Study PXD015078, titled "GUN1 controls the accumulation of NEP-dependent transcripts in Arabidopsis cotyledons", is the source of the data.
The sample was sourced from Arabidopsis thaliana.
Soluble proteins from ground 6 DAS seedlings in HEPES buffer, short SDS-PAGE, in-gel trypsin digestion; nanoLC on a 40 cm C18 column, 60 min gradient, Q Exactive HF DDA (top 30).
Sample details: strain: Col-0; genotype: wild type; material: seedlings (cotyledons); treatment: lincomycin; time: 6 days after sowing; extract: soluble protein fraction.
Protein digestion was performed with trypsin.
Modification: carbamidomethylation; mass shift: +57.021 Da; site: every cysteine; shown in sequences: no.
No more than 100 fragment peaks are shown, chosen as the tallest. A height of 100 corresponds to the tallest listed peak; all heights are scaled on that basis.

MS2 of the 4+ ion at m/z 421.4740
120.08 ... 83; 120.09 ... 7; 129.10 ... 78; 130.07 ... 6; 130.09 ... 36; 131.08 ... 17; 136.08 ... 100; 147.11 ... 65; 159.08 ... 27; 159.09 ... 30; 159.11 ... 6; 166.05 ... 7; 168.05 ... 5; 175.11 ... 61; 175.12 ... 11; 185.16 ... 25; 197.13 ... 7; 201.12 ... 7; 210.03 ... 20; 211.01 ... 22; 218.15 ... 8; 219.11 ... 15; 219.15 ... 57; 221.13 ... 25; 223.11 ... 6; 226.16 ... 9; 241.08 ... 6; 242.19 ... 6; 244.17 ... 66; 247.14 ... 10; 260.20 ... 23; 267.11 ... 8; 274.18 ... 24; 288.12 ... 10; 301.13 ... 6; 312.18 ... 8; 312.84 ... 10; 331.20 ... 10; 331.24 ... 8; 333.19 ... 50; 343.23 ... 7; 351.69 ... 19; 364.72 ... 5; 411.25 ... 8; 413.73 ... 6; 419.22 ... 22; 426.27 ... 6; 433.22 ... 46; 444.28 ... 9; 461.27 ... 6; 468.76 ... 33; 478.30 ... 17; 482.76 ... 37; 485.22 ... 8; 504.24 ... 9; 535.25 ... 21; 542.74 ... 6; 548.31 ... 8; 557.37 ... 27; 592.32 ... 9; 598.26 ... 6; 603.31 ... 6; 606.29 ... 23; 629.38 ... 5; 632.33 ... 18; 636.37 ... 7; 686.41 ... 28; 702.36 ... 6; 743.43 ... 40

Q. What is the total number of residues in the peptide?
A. 14 residues long.

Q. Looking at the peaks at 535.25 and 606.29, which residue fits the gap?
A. A residue mass of 71.04, that of alanine (A), matches the observed gap of 71.04.

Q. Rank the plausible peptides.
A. LKHEGHYVIASDWK, almost certain, 99%

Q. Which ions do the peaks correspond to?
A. 136.08 -> Imm-Y, 129.10 -> y1-H2O, 147.11 -> y1, 333.19 -> y2, 433.22 -> b7²⁺, 482.76 -> b8²⁺, 130.09 -> y1-NH3, 159.09 -> Imm-W, 606.29 -> y5, 535.25 -> y4, 351.69 -> b6²⁺, 242.19 -> b2, 702.36 -> b6

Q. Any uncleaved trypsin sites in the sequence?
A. missed=1; after K2.

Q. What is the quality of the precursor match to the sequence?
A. The error is +5.5 ppm, given a calculated m/z of 421.4717.

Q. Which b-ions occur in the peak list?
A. b2, b6, b7 and b8.

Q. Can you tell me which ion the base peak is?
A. You are looking at Imm-Y at m/z 136.08, which corresponds to the immonium ion of tyrosine.